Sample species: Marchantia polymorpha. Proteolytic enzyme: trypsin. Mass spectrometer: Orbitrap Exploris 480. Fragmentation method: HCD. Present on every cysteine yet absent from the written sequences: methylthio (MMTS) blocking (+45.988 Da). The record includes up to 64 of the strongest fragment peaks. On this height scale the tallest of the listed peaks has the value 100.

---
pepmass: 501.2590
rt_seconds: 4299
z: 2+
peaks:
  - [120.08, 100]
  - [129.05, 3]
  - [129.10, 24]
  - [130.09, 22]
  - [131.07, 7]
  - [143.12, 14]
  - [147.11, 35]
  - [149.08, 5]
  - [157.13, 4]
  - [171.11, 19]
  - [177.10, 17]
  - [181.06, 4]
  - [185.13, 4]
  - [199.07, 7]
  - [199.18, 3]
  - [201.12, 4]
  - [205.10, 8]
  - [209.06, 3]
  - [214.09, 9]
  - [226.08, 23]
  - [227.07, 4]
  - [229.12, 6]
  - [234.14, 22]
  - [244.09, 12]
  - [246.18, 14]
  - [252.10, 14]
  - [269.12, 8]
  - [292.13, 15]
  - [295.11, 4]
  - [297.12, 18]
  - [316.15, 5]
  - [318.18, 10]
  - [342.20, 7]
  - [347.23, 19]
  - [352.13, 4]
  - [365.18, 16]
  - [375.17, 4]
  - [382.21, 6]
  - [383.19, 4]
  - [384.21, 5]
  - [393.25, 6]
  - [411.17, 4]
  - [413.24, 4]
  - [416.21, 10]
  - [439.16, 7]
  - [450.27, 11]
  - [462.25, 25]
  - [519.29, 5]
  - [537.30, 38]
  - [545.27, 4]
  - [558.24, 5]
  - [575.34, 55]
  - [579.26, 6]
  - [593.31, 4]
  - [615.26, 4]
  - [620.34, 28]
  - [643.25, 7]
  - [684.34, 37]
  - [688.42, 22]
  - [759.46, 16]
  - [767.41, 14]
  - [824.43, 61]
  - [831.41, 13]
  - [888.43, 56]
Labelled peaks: [(147.11, "y1 +K"), (246.18, "y2 +V"), (393.25, "y3 +F"), (450.27, "y4 +G"), (537.30, "y5 +S"), (684.34, "y6 +M[Oxidation]"), (831.41, "y7 +F"), (416.21, "y7^2+"), (888.43, "y8 +G"), (171.11, "b2 +LG"), (318.18, "b3 +F"), (129.10, "y1-H2O"), (130.09, "y1-NH3"), (519.29, "y5-H2O"), (620.34, "y6-CH4SO"), (767.41, "y7-CH4SO"), (384.21, "y7-CH4SO^2+"), (824.43, "y8-CH4SO"), (545.27, "b6-CH4SO"), (143.12, "a2"), (177.10, "int GF-CO"), (205.10, "int GF"), (292.13, "int SGF"), (295.11, "int FM[Oxidation]"), (352.13, "int GFM[Oxidation]"), (439.16, "int GFM[Oxidation]S"), (120.08, "imm F")]
Best match: LGFM[Oxidation]SGFVK, probability 0.99
Modified residues: oxidation on M4
Formula: C47H72N10O12S
Theoretical neutral mass: 1000.5052 Da
Backbone bonds with an ion: 8 of 8
Observed mass: 1000.503 Da
Another precursor seems to contribute: ENALLDLSK/2 at m/z 501.78, with y2 234.14, b2 244.09, y3 347.23, y4 462.25, y5 575.34, y6 688.42, y7 759.46